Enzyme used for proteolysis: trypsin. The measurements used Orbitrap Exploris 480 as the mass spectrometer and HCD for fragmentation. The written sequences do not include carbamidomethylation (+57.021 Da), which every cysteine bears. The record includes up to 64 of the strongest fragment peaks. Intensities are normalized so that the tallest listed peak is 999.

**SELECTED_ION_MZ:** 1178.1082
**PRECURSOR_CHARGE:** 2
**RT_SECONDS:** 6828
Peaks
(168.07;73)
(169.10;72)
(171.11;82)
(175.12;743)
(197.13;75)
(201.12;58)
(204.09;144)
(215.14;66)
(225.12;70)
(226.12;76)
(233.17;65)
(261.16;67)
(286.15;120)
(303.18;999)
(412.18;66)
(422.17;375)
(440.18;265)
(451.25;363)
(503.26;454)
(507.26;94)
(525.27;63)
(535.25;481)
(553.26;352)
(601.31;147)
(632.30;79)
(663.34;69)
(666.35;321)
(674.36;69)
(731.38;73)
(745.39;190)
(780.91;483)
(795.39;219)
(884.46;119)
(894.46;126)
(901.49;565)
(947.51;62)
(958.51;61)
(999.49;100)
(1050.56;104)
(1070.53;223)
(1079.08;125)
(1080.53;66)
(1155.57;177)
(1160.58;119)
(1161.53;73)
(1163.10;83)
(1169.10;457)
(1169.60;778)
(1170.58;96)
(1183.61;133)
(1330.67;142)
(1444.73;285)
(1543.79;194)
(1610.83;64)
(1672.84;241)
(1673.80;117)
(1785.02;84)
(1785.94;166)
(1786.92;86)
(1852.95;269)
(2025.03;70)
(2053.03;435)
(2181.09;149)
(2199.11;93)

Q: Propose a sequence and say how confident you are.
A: (pyro)-QSGPSLLEVNFLADRLEAEQR, 99%

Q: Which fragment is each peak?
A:
mz,ion
175.12,y1
201.12,int SL
233.17,int FL-CO
261.16,int FL
286.15,y2-NH3
303.18,y2
412.18,a5
422.17,b5-H2O
440.18,b5
503.26,y4
525.27,a6
535.25,b6-H2O
553.26,b6
632.30,y5
666.35,b7
674.36,y11^2
731.38,y12^2
745.39,y6
780.91,y13^2
795.39,b8
884.46,y7-NH3
894.46,b9
901.49,y7
958.51,y16^2
999.49,y8-NH3
1050.56,y18^2
1070.53,y9-NH3
1079.08,y19^2
1155.57,b11
1169.10,parent-H2O^2
1169.60,parent-NH3^2
1183.61,y10-NH3
1330.67,y11-NH3
1444.73,y12-NH3
1543.79,y13-NH3
1610.83,b15
1672.84,y14-NH3
1852.95,b17
2025.03,a19
2053.03,b19
2181.09,b20

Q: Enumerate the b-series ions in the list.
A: b5, b6, b7, b8, b9, b11, b15, b17, b19 and b20.